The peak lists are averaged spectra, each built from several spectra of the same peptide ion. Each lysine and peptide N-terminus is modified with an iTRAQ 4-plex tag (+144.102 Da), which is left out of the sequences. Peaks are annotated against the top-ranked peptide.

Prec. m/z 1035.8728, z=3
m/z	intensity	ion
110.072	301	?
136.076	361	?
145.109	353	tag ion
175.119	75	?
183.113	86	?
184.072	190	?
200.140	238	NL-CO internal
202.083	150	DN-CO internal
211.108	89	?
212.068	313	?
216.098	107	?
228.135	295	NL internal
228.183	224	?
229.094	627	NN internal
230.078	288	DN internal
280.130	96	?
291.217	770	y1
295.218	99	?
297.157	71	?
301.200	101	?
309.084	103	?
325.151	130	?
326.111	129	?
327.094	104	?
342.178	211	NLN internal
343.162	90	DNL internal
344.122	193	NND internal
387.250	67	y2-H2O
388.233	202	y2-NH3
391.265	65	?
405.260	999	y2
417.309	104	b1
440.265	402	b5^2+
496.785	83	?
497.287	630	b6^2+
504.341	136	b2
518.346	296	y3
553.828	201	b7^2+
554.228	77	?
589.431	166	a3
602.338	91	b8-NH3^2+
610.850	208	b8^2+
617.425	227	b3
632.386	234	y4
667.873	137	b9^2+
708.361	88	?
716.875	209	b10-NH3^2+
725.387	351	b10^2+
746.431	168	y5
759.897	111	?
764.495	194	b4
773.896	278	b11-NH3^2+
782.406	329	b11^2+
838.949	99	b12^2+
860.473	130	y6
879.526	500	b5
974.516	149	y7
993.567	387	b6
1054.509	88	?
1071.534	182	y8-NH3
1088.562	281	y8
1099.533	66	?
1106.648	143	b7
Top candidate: KSIFDNLNNDNINNINNNNNINK
How sure: very high
Modified residues: only the fixed ones
Molecular formula: C122[13C]9H213N40[15N]3O44
Bond coverage: 20 of 22
Residues the ladder does not order: N13-I15

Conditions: Sample organism: Plasmodium falciparum. Tandem mass spectra were obtained by HCD.